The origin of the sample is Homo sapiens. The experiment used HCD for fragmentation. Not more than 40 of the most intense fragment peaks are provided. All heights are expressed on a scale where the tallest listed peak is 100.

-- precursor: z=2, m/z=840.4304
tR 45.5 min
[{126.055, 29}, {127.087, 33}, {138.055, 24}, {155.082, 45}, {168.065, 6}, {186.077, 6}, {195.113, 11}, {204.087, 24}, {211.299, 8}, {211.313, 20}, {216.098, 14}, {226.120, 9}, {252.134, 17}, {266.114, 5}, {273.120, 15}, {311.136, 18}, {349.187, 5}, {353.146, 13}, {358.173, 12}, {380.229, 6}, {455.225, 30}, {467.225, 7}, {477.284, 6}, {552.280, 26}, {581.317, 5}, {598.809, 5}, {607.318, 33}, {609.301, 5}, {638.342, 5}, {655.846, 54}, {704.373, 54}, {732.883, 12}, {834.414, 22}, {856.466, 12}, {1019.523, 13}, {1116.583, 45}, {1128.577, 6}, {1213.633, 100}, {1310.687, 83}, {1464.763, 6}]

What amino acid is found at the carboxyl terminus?
It is glycine (G).

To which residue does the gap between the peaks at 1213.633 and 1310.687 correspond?
The observed gap, 97.054, agrees with the residue mass of proline (P), 97.053.

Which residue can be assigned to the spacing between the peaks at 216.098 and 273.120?
That is a gap of 57.022, so it matches glycine (G) (residue mass 57.021).

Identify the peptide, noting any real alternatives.
SQGPPPPGKPQGPPPQGG (99%)

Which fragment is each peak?
| m/z | ion |
|---|---|
| 358.17 | y4 |
| 455.23 | y5 |
| 552.28 | y6 |
| 609.30 | y7 |
| 834.41 | y9 |
| 1019.52 | y11 |
| 1116.58 | y12 |
| 1213.63 | y13 |
| 607.32 | y13 2+ |
| 1310.69 | y14 |
| 655.85 | y14 2+ |
| 704.37 | y15 2+ |
| 1464.76 | y16 |
| 732.88 | y16 2+ |
| 216.10 | b2 |
| 273.12 | b3 |
| 467.23 | b5 |
| 1128.58 | b12 |
| 598.81 | y13-NH3 2+ |
| 353.15 | b4-NH3 |
| 127.09 | int(GP-CO) |
| 155.08 | int(GP) |
| 195.11 | int(PP) |
| 226.12 | int(PQ) |
| 252.13 | int(GPP) |
| 349.19 | int(GPPP) |
| 380.23 | int(PPGK) |
| 477.28 | int(PPPGK) |

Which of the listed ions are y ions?
y4, y5, y6, y7, y9, y11, y12, y13, y14, y15 and y16.